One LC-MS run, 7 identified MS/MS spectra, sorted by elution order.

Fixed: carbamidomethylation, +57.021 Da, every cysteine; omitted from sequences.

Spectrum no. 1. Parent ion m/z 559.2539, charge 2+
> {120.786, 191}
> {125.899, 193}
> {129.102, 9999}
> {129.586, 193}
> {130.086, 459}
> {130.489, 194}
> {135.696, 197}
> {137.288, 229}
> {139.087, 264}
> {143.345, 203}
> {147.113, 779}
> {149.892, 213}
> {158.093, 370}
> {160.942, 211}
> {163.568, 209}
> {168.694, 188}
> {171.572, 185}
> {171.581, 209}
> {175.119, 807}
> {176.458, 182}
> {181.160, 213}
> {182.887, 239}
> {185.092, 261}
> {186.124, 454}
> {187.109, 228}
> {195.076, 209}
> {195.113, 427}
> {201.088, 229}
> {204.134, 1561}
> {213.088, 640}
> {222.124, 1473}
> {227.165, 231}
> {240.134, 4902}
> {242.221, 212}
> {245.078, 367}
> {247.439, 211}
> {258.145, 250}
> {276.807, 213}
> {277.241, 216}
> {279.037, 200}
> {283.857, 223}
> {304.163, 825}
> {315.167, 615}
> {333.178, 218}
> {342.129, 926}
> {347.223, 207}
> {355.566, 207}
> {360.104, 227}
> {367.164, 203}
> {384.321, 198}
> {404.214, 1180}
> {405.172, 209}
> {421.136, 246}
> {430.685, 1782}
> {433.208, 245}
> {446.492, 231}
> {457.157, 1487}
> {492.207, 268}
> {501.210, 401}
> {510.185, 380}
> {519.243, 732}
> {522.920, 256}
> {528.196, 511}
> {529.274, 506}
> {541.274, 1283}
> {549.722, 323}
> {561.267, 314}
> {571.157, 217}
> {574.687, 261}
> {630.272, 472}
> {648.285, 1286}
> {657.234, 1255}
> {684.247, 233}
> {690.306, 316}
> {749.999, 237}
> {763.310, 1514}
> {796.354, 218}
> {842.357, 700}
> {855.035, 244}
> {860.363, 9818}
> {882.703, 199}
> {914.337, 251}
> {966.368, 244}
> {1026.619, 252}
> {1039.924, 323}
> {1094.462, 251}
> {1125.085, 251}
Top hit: EKPDQ[Deamidated]DAEGK (0.99)
Modified residues: deamidation on Q5 | Protein: Brain acid soluble protein 1 (BASP1, P80723)
Fragment matches: 129.102 -> y1-H2O; 130.086 -> y1-NH3; 147.113 -> y1; 185.092 -> int. PD-CO; 186.124 -> y2-H2O; 187.109 -> y2-NH3; 201.088 -> int. AE; 204.134 -> y2; 213.088 -> int. PD; 240.134 -> b2-H2O; 245.078 -> int. DQ[Deamidated]; 258.145 -> b2; 315.167 -> y3-H2O; 333.178 -> y3; 342.129 -> int. PDQ[Deamidated]; 360.104 -> int. DQ[Deamidated]D; 404.214 -> y4; 430.685 -> y8 2+; 457.157 -> int. PDQ[Deamidated]D; 519.243 -> y5; 528.196 -> int. PDQ[Deamidated]DA; 630.272 -> y6-H2O; 648.285 -> y6; 657.234 -> int. PDQ[Deamidated]DAE; 763.310 -> y7; 842.357 -> y8-H2O; 860.363 -> y8

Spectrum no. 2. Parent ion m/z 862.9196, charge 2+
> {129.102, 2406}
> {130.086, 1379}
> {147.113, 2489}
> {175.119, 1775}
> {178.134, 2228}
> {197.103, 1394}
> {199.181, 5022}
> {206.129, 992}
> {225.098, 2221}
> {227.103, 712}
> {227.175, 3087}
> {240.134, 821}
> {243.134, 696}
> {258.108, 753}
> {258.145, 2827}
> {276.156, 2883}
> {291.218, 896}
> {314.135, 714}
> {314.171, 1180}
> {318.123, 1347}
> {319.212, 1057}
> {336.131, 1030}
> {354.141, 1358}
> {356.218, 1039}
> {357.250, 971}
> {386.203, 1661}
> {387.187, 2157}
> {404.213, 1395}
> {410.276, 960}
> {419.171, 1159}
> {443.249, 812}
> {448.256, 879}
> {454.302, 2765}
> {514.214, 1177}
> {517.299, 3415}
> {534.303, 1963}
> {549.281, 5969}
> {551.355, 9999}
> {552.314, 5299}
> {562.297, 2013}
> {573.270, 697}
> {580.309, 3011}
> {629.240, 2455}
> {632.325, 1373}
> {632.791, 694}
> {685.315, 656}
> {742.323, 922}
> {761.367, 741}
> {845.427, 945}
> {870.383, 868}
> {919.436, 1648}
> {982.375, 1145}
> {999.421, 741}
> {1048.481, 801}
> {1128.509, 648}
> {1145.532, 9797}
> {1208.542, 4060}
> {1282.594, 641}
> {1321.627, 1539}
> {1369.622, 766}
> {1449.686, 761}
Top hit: LIQ[Deamidated]SHPESAEDLQEK (0.99)
Modified residues: deamidation on Q3 | Protein: Spectrin alpha chain, non-erythrocytic 1 (SPTAN1, Q13813)
Fragment matches: 129.102 -> y1-H2O; 130.086 -> y1-NH3; 147.113 -> y1; 197.103 -> int. SH-CO; 199.181 -> a2; 225.098 -> int. SH; 227.103 -> int. PE; 227.175 -> b2; 243.134 -> int. IQ[Deamidated]; 258.108 -> int. QE; 258.145 -> y2-H2O; 276.156 -> y2; 314.135 -> int. PES; 336.131 -> int. Q[Deamidated]SH-H2O; 354.141 -> int. Q[Deamidated]SH; 356.218 -> b3; 386.203 -> y3-H2O; 387.187 -> y3-NH3; 404.213 -> y3; 443.249 -> b4; 514.214 -> int. PESAE; 517.299 -> y4; 552.314 -> a5; 562.297 -> b5-H2O; 573.270 -> y10 2+; 580.309 -> b5; 629.240 -> int. PESAED; 632.325 -> y5; 632.791 -> y11-H2O 2+; 685.315 -> y12 2+; 761.367 -> y6; 919.436 -> y8; 1048.481 -> y9; 1128.509 -> y10-NH3; 1145.532 -> y10; 1208.542 -> b11; 1282.594 -> y11; 1321.627 -> b12; 1369.622 -> y12; 1449.686 -> b13

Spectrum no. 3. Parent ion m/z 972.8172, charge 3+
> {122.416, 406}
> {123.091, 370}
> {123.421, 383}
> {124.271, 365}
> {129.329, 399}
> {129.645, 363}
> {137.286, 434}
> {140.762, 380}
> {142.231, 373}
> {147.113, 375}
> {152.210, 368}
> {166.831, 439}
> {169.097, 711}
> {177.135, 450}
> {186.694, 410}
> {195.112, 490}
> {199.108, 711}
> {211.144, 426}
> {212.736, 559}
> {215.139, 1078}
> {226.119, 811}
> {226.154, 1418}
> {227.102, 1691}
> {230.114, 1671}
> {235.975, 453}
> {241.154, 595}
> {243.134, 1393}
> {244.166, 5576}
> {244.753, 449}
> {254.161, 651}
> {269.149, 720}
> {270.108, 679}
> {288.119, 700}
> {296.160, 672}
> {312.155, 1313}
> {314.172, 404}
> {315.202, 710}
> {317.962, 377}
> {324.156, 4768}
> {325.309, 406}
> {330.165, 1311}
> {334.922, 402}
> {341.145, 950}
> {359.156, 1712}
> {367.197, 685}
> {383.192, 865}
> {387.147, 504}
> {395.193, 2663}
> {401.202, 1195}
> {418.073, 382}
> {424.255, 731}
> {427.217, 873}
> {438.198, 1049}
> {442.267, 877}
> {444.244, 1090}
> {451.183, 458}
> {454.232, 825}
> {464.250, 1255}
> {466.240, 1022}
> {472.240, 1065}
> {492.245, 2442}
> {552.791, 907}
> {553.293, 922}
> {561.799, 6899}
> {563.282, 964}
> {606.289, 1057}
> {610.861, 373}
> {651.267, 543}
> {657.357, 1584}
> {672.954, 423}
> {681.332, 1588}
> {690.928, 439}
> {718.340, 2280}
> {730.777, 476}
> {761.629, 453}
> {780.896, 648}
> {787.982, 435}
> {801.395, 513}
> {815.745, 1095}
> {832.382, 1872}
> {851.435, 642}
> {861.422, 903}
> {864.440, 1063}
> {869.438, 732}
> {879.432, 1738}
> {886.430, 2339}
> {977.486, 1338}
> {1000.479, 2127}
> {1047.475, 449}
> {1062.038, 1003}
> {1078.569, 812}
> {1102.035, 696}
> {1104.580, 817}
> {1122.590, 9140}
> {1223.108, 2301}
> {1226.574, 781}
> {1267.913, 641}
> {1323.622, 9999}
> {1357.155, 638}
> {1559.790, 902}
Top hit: LESAAPPEPAPEPAPQPDPRPDSQPTPK (0.90)
Modified residues: none | Protein: Proline-rich transmembrane protein 2 (PRRT2, Q7Z6L0)
Fragment matches: 147.113 -> y1; 215.139 -> a2; 226.154 -> y2-H2O; 230.114 -> int. SAA; 243.134 -> b2; 244.166 -> y2; 270.108 -> int. ESA-H2O; 288.119 -> int. ESA; 296.160 -> int. PTP; 312.155 -> b3-H2O; 324.156 -> int. PPE; 330.165 -> b3; 341.145 -> int. QPD; 359.156 -> int. ESAA; 383.192 -> b4-H2O; 395.193 -> int. APPE; 401.202 -> b4; 424.255 -> y4-H2O; 438.198 -> int. PQPD; 442.267 -> y4; 444.244 -> a5; 454.232 -> b5-H2O; 466.240 -> int. PDPR; 472.240 -> b5; 492.245 -> int. PPEPA; 552.791 -> y10-H2O 2+; 553.293 -> y5-NH3; 561.799 -> y10 2+; 563.282 -> int. PAPEPA; 606.289 -> int. PAPQPD; 657.357 -> y6; 681.332 -> int. PRPDSQ; 864.440 -> y16 2+; 869.438 -> y8; 977.486 -> y18 2+; 1104.580 -> y10-H2O; 1122.590 -> y10; 1223.108 -> y23 2+; 1559.790 -> y14

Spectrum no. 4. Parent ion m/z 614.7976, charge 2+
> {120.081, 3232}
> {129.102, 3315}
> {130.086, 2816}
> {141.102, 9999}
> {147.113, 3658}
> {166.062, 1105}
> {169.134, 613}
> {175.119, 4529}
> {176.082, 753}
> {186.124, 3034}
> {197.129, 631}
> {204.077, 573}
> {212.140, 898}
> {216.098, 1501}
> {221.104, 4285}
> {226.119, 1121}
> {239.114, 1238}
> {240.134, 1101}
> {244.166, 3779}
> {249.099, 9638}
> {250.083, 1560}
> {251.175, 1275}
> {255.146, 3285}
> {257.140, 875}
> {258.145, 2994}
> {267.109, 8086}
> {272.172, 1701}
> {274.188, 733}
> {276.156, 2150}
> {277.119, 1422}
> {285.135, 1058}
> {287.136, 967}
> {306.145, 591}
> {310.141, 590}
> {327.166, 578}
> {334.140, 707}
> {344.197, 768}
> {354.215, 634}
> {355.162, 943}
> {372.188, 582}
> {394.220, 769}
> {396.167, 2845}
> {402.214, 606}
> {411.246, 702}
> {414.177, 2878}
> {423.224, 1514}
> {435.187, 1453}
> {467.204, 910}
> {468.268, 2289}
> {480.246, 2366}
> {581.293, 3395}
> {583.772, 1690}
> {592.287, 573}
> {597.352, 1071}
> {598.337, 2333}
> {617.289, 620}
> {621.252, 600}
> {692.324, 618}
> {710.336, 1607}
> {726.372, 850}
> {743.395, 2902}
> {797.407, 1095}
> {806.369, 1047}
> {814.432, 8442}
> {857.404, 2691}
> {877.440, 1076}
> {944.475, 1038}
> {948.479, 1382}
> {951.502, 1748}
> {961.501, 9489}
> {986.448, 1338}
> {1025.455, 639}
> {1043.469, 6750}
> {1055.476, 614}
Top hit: EHFAQFGHVR selected as M+1 (0.90)
Modified residues: none | Protein: SRA stem-loop-interacting RNA-binding protein, mitochondrial (SLIRP, Q9GZT3)
Fragment matches: 120.081 -> imm(F); 175.119 -> y1; 239.114 -> a2; 249.099 -> b2-H2O; 267.109 -> b2; 274.188 -> y2; 394.220 -> y3-NH3; 396.167 -> b3-H2O; 411.246 -> y3; 414.177 -> b3; 467.204 -> b4-H2O; 468.268 -> y4; 726.372 -> y6-NH3; 743.395 -> y6; 797.407 -> y7-NH3; 814.432 -> y7; 944.475 -> y8-NH3; 961.501 -> y8

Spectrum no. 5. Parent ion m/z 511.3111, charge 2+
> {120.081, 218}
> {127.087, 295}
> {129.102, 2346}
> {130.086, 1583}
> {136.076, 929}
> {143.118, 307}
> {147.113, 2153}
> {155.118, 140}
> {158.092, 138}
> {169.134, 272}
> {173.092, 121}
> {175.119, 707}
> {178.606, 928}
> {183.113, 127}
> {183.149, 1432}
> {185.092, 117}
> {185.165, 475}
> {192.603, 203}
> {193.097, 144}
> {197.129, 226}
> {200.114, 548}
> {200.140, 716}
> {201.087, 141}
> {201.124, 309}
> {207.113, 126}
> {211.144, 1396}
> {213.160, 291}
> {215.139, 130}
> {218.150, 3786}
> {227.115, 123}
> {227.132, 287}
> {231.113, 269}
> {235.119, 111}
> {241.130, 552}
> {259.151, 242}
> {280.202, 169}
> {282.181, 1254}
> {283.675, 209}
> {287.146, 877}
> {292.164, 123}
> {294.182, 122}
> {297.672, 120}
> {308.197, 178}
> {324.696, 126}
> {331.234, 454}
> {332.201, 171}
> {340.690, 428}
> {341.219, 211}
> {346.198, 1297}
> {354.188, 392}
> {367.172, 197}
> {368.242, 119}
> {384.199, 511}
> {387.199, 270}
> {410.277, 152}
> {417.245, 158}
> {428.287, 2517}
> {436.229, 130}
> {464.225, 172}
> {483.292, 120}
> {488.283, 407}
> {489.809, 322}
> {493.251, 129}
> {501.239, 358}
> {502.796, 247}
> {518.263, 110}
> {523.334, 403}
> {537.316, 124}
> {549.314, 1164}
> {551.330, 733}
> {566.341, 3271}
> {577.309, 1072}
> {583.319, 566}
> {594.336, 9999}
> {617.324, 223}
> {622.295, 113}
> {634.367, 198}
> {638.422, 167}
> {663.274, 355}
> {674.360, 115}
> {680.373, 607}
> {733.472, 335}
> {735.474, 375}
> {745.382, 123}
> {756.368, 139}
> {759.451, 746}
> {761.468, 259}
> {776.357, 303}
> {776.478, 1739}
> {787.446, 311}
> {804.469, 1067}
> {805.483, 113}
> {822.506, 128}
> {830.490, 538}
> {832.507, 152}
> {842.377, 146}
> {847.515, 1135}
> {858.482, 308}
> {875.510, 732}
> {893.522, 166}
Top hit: [Carbamyl]-RSPPIPLAK (0.99)
Modified residues: carbamylation on the N-terminus | Protein: Protein disulfide-isomerase A4 (PDIA4, P13667)
Fragment matches: 129.102 -> y1-H2O; 130.086 -> y1-NH3; 147.113 -> y1; 183.149 -> int. PI-CO; 185.092 -> int. SP; 200.114 -> b1; 200.140 -> y2-H2O; 201.124 -> y2-NH3; 211.144 -> int. PI; 218.150 -> y2; 241.130 -> b4 2+; 259.151 -> a2; 282.181 -> int. PLA; 287.146 -> b2; 297.672 -> b5 2+; 308.197 -> int. PPI; 331.234 -> y3; 346.198 -> b6 2+; 367.172 -> b3-NH3; 368.242 -> y7 2+; 384.199 -> b3; 410.277 -> y4-H2O; 428.287 -> y4; 464.225 -> b4-NH3; 502.796 -> precursor-NH3 2+; 566.341 -> a5; 577.309 -> b5-NH3; 594.336 -> b5; 638.422 -> y6; 674.360 -> b6-NH3; 735.474 -> y7; 776.478 -> a7; 787.446 -> b7-NH3; 804.469 -> b7; 805.483 -> y8-NH3; 822.506 -> y8; 847.515 -> a8; 858.482 -> b8-NH3; 875.510 -> b8

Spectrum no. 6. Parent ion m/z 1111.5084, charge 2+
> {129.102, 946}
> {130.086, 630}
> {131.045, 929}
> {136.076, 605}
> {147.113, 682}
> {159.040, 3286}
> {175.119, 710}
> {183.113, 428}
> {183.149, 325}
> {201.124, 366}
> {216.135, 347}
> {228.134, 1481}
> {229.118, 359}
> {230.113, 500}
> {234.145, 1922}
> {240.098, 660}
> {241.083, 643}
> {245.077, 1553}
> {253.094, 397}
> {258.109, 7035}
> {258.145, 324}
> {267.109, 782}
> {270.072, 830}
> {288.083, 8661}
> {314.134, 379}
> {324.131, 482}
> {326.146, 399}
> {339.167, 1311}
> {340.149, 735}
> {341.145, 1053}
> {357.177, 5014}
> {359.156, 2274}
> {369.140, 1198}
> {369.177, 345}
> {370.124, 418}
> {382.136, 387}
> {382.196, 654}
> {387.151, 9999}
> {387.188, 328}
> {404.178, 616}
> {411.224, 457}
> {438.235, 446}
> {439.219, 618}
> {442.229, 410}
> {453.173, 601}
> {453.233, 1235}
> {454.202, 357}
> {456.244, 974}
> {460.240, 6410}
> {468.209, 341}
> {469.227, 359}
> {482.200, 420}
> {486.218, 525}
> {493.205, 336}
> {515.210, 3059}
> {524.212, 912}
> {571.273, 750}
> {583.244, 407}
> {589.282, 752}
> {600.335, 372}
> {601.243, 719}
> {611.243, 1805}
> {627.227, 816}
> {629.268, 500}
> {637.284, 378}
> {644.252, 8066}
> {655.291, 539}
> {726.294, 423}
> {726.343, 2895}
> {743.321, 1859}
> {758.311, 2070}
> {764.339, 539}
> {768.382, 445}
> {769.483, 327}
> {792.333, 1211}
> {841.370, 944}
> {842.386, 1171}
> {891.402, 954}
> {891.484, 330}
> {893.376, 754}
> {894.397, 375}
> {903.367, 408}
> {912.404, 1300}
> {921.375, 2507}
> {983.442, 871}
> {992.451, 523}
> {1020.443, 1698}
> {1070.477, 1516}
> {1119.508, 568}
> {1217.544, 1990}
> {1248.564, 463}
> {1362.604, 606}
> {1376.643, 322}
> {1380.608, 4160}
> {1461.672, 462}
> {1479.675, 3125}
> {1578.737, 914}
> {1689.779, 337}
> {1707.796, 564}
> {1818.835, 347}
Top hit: [Carbamyl]-DEVQEVVYFSAADHEPESK (0.90)
Modified residues: carbamylation on the N-terminus | Protein: Secernin-1 (SCRN1, Q12765)
Fragment matches: 129.102 -> y1-H2O; 130.086 -> y1-NH3; 131.045 -> a1; 136.076 -> imm(Y); 147.113 -> y1; 159.040 -> b1; 201.124 -> int. EV-CO; 216.135 -> y2-H2O; 228.134 -> int. VQ; 229.118 -> int. EV; 230.113 -> int. SAA; 234.145 -> y2; 240.098 -> int. QE-H2O; 253.094 -> int. DH; 258.109 -> int. QE; 267.109 -> int. HE; 270.072 -> b2-H2O; 288.083 -> b2; 314.134 -> int. PES; 324.131 -> int. ADH; 339.167 -> int. EVQ-H2O; 357.177 -> int. EVQ; 359.156 -> a3; 369.140 -> b3-H2O; 382.136 -> int. DHE; 387.151 -> b3; 442.229 -> y4-H2O; 453.173 -> int. ADHE; 456.244 -> int. VQEV; 460.240 -> y4; 486.218 -> int. EVQE; 493.205 -> int. HEPE; 515.210 -> b4; 571.273 -> y5-H2O; 589.282 -> y5; 627.227 -> b5-NH3; 644.252 -> b5; 726.294 -> b6-NH3; 726.343 -> y6; 743.321 -> b6; 841.370 -> y7; 842.386 -> b7; 894.397 -> y8-H2O; 912.404 -> y8; 983.442 -> y9; 1070.477 -> y10; 1217.544 -> y11; 1362.604 -> y12-H2O; 1380.608 -> y12; 1461.672 -> y13-H2O; 1479.675 -> y13; 1578.737 -> y14; 1689.779 -> y15-H2O; 1707.796 -> y15; 1818.835 -> y16-NH3

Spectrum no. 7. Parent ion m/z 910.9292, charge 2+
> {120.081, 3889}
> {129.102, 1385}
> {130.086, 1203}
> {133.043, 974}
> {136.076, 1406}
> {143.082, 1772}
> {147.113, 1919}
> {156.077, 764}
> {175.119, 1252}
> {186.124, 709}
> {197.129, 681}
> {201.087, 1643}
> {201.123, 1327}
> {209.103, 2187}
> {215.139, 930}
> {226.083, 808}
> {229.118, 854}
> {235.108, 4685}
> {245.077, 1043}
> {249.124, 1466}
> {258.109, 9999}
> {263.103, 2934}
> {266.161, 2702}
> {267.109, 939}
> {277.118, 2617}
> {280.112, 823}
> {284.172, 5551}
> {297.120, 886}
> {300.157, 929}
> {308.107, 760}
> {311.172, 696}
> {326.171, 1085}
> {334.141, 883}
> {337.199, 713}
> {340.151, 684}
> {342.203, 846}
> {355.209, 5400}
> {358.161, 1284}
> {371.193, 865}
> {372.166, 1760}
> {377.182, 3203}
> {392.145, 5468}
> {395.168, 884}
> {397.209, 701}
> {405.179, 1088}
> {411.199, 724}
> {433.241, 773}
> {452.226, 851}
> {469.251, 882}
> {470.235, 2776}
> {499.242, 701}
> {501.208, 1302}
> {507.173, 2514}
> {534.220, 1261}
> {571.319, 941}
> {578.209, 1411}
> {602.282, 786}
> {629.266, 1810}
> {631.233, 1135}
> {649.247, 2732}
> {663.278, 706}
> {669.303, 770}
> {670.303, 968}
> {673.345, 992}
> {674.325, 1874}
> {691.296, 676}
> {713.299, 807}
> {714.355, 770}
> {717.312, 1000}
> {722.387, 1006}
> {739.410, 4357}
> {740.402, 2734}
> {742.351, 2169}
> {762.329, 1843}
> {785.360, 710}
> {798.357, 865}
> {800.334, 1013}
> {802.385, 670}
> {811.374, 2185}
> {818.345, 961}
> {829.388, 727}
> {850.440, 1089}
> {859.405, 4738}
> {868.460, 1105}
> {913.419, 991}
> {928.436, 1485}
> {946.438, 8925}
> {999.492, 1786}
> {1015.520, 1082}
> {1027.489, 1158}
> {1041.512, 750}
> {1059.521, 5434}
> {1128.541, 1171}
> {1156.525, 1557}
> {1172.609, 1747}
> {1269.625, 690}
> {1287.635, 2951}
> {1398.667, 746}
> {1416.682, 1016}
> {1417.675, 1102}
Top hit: AADFEDLLSGQGFN[Deamidated]AHK (0.95)
Modified residues: deamidation on N14 | Protein: Auxilin (DNAJC6, O75061)
Fragment matches: 120.081 -> imm(F); 129.102 -> y1-H2O; 130.086 -> y1-NH3; 143.082 -> b2; 147.113 -> y1; 201.123 -> int. LS; 209.103 -> int. AH; 229.118 -> int. DL; 235.108 -> int. DF-CO; 245.077 -> int. ED; 249.124 -> int. FE-CO; 258.109 -> b3; 263.103 -> int. DF; 266.161 -> y2-H2O; 277.118 -> int. FE; 284.172 -> y2; 334.141 -> int. ADF; 337.199 -> y3-H2O; 340.151 -> int. EDL-H2O; 342.203 -> int. DLL; 355.209 -> y3; 358.161 -> int. EDL; 377.182 -> a4; 392.145 -> int. DFE; 405.179 -> b4; 452.226 -> y4-H2O; 470.235 -> y4; 507.173 -> int. DFED; 534.220 -> b5; 631.233 -> b6-H2O; 649.247 -> b6; 674.325 -> y6; 762.329 -> b7; 785.360 -> y7-NH3; 802.385 -> y7; 859.405 -> y8; 928.436 -> y9-H2O; 946.438 -> y9; 1041.512 -> y10-H2O; 1059.521 -> y10; 1172.609 -> y11; 1269.625 -> y12-H2O; 1287.635 -> y12; 1398.667 -> y13-H2O; 1416.682 -> y13; 1417.675 -> y13 M+1

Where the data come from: Taxon: Homo sapiens. Recorded for this sample: clinical group: histologically normal; time: fetal; material: brain; extract: basic reversed-phase peptide fractionation; method: basic reversed-phase fractionation, LTQ Orbitrap Elite; fraction: 08. Enzyme: trypsin. The peptide ions were fragmented by HCD.